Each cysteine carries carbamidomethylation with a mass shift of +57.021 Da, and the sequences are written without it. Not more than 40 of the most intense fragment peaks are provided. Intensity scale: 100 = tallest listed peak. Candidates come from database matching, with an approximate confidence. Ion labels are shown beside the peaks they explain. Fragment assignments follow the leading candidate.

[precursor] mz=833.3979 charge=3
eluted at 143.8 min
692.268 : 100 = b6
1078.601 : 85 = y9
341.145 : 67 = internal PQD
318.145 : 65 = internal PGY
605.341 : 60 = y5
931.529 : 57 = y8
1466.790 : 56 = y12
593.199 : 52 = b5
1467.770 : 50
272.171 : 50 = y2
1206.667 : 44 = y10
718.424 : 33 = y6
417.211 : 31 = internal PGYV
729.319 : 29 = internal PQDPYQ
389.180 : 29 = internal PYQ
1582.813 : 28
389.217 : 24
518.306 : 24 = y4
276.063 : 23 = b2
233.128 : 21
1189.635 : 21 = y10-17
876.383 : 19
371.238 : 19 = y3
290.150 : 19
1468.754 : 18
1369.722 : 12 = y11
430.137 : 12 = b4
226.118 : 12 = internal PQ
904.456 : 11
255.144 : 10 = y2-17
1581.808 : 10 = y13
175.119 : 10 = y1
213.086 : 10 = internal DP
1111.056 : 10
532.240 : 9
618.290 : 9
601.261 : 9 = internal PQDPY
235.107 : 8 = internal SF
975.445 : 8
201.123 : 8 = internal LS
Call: CDPGYVPQDPYQFVNLSFVPR (prob. 0.99)
Modified residues: only the fixed ones
Theoretical neutral mass: 2497.1736 Da
Error: -0.7 ppm
Bonds covered: 16 of 20
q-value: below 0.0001
Neutral mass: 2497.172 Da

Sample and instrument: The specimen is from Mytilus edulis. Sample conditions: material: digestive gland mitochondria; extract: phosphoprotein enrichment; treatment: normoxic control. Proteolysis was carried out with trypsin. Recorded on Q Exactive.